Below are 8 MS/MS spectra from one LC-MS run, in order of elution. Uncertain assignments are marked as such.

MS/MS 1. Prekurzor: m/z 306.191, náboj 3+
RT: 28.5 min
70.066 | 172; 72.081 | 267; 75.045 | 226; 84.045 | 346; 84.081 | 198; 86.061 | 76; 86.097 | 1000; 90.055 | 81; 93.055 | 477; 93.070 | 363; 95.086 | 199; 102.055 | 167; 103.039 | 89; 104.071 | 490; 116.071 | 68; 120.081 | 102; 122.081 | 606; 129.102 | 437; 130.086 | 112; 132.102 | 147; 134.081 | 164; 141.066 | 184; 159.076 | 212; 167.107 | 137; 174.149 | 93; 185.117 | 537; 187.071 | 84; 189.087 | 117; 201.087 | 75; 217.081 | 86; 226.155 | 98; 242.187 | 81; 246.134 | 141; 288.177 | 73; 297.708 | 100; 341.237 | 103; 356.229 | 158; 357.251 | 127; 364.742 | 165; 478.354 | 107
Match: no peptide assigned

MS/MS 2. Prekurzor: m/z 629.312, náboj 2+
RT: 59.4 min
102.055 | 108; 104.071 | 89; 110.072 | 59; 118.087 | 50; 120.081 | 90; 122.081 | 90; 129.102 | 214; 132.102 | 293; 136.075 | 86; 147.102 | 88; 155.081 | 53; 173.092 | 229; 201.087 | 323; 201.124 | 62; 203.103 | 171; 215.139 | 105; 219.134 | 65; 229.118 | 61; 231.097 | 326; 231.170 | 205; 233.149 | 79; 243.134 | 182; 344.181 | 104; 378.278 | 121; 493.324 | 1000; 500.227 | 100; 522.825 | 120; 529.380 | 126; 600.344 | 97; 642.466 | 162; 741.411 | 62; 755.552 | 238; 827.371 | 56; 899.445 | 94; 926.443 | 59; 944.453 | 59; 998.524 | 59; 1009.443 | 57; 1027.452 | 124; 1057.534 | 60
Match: AELNM[+15.9949]DHTVVL
Match probability: 0.90
Alternatives: -
Calculated mass: 1256.6071 Da
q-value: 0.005
Residues whose order the peaks leave open: A1-E2, N4-V9
Fragment annotation:
102.06 → Imm-E
110.07 → Imm-H
132.10 → y1
173.09 → a2
201.09 → b2
231.17 → y2
926.44 → y8-H2O
944.45 → y8
1009.44 → b9-H2O
1027.45 → b9
1057.53 → y9

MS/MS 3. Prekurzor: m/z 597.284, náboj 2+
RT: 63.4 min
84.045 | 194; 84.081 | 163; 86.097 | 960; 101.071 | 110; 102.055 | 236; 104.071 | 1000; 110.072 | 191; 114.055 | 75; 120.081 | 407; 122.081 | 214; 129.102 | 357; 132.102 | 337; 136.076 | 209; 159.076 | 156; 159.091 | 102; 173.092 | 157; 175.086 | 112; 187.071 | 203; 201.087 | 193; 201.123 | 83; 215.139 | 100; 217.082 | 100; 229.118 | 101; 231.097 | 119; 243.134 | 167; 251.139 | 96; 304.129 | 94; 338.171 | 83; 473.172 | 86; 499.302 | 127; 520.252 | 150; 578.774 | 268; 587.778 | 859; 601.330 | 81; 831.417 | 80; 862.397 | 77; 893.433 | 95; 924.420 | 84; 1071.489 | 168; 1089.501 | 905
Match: unassigned

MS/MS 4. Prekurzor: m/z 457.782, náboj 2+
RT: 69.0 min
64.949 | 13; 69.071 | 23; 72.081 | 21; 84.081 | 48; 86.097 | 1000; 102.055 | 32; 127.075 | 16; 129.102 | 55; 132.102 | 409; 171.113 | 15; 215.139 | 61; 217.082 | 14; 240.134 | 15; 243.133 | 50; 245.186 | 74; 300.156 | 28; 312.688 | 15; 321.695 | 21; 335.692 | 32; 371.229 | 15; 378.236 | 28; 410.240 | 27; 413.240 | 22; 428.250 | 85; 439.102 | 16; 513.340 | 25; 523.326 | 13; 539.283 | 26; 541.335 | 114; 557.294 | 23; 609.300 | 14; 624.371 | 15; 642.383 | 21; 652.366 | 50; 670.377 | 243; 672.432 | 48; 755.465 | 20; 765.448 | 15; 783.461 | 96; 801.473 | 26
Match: LEKGIEIL
Match probability: 0.85
Alternatives: EIKGEILL (confidence 0.10)
Different peptides fit this precursor.
Calculated mass: 913.5484 Da
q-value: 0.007
Residues whose order the peaks leave open: none
Fragment annotation (top candidate):
84.08 → Imm-K-NH3
86.10 → Imm-L/I
102.06 → Imm-E
132.10 → y1
171.11 → int GI
215.14 → a2
243.13 → b2
245.19 → y2
300.16 → int GIE
335.69 → b6++
371.23 → b3
410.24 → b4-H2O
413.24 → int GIEI
428.25 → b4
513.34 → a5
523.33 → b5-H2O
541.34 → b5
642.38 → a6
652.37 → b6-H2O
670.38 → b6
672.43 → y6
755.47 → a7
765.45 → b7-H2O
783.46 → b7
801.47 → y7

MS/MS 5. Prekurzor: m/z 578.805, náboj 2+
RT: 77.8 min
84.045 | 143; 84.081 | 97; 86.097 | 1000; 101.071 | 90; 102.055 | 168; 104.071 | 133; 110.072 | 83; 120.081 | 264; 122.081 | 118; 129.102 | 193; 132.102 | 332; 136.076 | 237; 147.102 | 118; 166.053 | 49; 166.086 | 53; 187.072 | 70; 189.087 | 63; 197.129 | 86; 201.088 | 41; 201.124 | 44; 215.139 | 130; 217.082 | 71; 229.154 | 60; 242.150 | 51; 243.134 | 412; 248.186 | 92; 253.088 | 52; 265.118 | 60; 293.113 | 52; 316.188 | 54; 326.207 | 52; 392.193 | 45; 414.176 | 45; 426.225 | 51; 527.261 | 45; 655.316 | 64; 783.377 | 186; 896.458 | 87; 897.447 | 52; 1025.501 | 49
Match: FEHLQQLEL
Match probability: 0.95
Alternatives: -
Calculated mass: 1155.5924 Da
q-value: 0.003
Residues whose order the peaks leave open: F1-H3
Fragment annotation:
84.05 → Imm-E-H2O
86.10 → Imm-L/I
101.07 → Imm-Q
102.06 → Imm-E
110.07 → Imm-H
120.08 → Imm-F
132.10 → y1
242.15 → int LQ
243.13 → y2-H2O
392.19 → b6++
414.18 → b3
527.26 → b4
655.32 → b5
783.38 → b6
896.46 → b7
1025.50 → b8

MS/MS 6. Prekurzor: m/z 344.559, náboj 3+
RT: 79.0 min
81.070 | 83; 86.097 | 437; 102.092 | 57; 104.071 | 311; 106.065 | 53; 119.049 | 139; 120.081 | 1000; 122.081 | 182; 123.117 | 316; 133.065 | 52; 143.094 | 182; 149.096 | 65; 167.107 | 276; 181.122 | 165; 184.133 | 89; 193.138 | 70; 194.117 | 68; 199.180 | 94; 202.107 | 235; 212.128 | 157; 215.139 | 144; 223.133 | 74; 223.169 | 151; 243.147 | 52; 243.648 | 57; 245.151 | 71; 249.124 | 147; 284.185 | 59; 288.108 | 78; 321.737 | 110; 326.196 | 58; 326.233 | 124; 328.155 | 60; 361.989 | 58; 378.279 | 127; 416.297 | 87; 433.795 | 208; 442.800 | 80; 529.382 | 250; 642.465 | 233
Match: EFLLLRKI
Match probability: 0.90
Alternatives: -
Calculated mass: 1030.6539 Da
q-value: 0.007
Residues whose order the peaks leave open: E1-F2, R6-I8
Fragment annotation:
86.10 → Imm-L/I
120.08 → Imm-F
249.12 → a2
321.74 → y5++
378.28 → y6++
416.30 → y3
529.38 → y4
642.47 → y5

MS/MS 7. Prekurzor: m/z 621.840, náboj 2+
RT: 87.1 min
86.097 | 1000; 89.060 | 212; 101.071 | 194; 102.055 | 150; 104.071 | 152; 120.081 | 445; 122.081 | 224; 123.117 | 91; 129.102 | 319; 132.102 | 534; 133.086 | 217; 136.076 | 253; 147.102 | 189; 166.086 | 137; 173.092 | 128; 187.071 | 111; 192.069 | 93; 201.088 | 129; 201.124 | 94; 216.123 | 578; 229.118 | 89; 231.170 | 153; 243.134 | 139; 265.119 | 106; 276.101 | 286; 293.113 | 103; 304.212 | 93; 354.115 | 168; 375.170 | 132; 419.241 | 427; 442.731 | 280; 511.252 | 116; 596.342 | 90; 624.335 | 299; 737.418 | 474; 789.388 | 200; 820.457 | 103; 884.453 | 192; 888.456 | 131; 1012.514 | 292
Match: [-17.0265]-QEKAALIM[+15.9949]QVL
Match probability: 0.99
Alternatives: -
Calculated mass: 1241.6690 Da
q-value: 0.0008
Residues whose order the peaks leave open: Q1-A5
Fragment annotation:
86.10 → Imm-L/I
101.07 → Imm-Q
102.06 → Imm-E
132.10 → y1
231.17 → y2
375.17 → int M[+15.9949]QV
442.73 → b8++
511.25 → b5
596.34 → a6
624.34 → b6
737.42 → b7
820.46 → b8-CH4SO
884.45 → b8
1012.51 → b9

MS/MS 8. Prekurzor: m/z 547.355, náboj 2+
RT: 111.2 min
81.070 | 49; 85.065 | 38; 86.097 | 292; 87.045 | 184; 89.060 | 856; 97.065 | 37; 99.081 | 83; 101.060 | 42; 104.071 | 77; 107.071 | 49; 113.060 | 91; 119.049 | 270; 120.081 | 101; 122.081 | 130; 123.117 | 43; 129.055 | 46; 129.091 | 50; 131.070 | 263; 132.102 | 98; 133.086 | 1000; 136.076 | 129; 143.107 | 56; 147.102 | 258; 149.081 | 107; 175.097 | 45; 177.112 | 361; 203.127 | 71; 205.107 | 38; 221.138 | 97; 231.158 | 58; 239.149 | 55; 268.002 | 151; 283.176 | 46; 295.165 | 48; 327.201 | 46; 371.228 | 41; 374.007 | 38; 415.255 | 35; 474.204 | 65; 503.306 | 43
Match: unidentified

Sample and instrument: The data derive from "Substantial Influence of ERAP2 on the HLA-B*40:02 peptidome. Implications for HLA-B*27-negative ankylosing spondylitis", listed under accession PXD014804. The analysed material came from Homo sapiens. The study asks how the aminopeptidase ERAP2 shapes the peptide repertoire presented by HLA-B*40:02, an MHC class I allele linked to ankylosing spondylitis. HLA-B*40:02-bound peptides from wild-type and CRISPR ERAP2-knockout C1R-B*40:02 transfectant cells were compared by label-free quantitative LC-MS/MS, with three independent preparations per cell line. Digestion enzyme: none used. Acquisition: HCD on Q Exactive.